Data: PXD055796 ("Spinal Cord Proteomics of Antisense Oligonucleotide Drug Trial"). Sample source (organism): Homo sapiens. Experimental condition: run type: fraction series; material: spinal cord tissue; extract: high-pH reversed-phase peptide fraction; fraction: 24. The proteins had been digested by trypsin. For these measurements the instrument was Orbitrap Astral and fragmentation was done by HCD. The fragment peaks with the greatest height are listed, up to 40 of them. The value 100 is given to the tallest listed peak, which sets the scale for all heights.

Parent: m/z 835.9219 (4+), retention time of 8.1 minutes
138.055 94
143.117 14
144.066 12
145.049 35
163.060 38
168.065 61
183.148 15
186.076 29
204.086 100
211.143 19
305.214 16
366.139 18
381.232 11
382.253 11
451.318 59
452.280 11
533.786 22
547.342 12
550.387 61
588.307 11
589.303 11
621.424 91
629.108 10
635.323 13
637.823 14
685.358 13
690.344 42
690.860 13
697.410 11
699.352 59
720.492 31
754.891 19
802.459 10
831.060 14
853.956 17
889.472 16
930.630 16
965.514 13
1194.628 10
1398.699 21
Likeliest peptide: unidentified
Neutral mass: 3339.658 Da